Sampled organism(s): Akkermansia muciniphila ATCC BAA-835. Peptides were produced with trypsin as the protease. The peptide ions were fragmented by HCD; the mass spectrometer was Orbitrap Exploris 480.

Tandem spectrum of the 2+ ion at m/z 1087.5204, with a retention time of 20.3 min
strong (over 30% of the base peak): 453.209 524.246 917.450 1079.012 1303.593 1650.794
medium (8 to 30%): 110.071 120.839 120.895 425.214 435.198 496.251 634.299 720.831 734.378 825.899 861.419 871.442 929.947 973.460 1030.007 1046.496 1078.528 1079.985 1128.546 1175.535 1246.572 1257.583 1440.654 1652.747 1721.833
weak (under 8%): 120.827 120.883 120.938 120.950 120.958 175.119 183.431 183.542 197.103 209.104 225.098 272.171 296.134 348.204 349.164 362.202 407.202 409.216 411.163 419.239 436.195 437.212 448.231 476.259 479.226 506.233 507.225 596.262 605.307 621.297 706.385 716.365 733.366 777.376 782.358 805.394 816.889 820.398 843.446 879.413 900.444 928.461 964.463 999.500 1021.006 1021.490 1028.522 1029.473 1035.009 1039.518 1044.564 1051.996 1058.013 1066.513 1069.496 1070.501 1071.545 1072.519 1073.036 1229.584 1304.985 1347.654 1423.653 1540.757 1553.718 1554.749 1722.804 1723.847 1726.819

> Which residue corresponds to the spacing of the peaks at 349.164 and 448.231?
The peaks are 99.067 apart, matching valine (V) with residue mass 99.068.

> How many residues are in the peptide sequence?
Length: 20 residues.

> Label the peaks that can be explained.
{"y1": 175.119, "y2": 349.164, "y3": 448.231, "y5": 634.299, "y6": 733.366, "y7": 820.398, "y8": 917.450, "y9": 1046.496, "y10": 1175.535, "y11": 1246.572, "y12": 1303.593, "y13": 1440.654, "y13²⁺": 720.831, "y14": 1553.718, "y14²⁺": 777.376, "y15": 1650.794, "y15²⁺": 825.899, "y16": 1721.833, "y16²⁺": 861.419, "y17²⁺": 929.947, "y18²⁺": 973.460, "y19²⁺": 1030.007, "b4": 453.209, "b5": 524.246, "b6": 621.297, "b7": 734.378, "b8": 871.442, "b9": 928.461, "b10": 999.500, "b11": 1128.546, "b12": 1257.583, "b15": 1540.757, "b17": 1726.819, "y9-NH3": 1029.473, "y15-H2O²⁺": 816.889, "y18-H2O²⁺": 964.463, "y19-H2O²⁺": 1021.006, "y19-NH3²⁺": 1021.490, "b4-H2O": 435.198, "b5-H2O": 506.233, "b7-H2O": 716.365, "b14-H2O": 1423.653, "a4": 425.214, "a5": 496.251, "a7": 706.385, "a8": 843.446, "a12": 1229.584, "precursor-H2O²⁺": 1078.528, "precursor-NH3²⁺": 1079.012, "SH-CO internal": 197.103, "HA internal": 209.104, "SH internal": 225.098, "SHA internal": 296.134, "PLH internal": 348.204, "LSHA internal": 409.216, "HAPL internal": 419.239, "PLHGA internal": 476.259, "PLHGAE internal": 605.307, "H immonium": 110.071}

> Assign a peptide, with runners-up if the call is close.
#1 DLSHAPLHGAEEPSVGEVC[Propionamide]R | 0.90